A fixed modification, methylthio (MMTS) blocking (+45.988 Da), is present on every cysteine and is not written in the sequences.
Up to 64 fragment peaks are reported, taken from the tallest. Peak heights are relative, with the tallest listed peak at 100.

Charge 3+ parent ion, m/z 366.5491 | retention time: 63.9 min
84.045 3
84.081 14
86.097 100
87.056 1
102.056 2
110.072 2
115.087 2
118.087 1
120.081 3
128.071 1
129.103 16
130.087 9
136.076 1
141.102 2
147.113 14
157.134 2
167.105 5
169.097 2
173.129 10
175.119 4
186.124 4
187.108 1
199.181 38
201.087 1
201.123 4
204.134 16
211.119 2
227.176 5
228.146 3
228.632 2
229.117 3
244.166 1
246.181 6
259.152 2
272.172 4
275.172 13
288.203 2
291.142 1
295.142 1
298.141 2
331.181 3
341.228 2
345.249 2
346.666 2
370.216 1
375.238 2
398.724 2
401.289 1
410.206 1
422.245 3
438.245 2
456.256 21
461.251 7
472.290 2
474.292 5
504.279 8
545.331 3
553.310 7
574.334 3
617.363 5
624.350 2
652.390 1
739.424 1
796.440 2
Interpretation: ARLDPAEVVK
Conf.: 99%
Error: +1.3 ppm
Explained intensity: 60%
Backbone bonds with an ion: 8 of 9
From protein: eIF-2-alpha kinase activator GCN1 (GCN1, P33892)
Protein positions: 659-668
Species: Saccharomyces cerevisiae
Marked peaks: 84.045 imm. E-H2O, 84.081 imm. K-NH3, 86.097 imm. L/I, 102.056 imm. E, 129.103 y1-H2O, 130.087 y1-NH3, 141.102 int(PA-CO), 147.113 y1, 169.097 int(PA), 173.129 y3^2, 201.087 int(AE), 201.123 int(LD-CO), 211.119 b2-NH3, 228.146 b2, 228.632 b4^2, 229.117 int(LD), 246.181 y2, 298.141 int(PAE), 341.228 b3, 345.249 y3, 438.245 b4-H2O, 456.256 b4, 474.292 y4, 545.331 y5, 553.310 b5, 624.350 b6

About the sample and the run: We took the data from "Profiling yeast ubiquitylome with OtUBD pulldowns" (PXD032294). Sample from Saccharomyces cerevisiae. The protein sample was treated with trypsin for digestion. What were the spectra measured on? Q Exactive.